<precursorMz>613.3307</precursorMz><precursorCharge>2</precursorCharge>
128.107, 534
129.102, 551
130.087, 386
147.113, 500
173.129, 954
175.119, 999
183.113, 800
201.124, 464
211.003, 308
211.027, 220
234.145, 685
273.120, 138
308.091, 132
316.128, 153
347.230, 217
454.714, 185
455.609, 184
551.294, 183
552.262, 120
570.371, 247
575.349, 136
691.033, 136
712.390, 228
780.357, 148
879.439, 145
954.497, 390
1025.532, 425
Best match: VTAGGQHEVLSK [99%]
PTMs: none | Formula: C52H88N16O18 | Theoretical neutral mass: 1224.6463 Da | Precursor error: +0.5 ppm | Intensity explained: 63% | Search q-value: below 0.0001 | Taxon: Bacillus subtilis | Measured neutral mass: 1224.647 Da
Fragment ions:
128.107, 534 unassigned
129.102, 551 y1-H2O
130.087, 386 y1-NH3
147.113, 500 y1
173.129, 954 a2
175.119, 999 unassigned
183.113, 800 b2-H2O
201.124, 464 b2
211.003, 308 unassigned
211.027, 220 unassigned
234.145, 685 y2
273.120, 138 unassigned
308.091, 132 unassigned
316.128, 153 unassigned
347.230, 217 y3
454.714, 185 unassigned
455.609, 184 unassigned
551.294, 183 unassigned
552.262, 120 unassigned
570.371, 247 unassigned
575.349, 136 y5
691.033, 136 unassigned
712.390, 228 y6
780.357, 148 b8
879.439, 145 b9
954.497, 390 y9
1025.532, 425 y10

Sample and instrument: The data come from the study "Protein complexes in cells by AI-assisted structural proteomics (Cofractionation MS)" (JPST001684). The sample derives from Bacillus subtilis subsp. subtilis str. 168. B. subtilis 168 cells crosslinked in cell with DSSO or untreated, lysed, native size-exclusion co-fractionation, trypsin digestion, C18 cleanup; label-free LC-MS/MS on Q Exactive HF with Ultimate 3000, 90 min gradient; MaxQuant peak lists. The sample: strain: 168. enzyme=trypsin.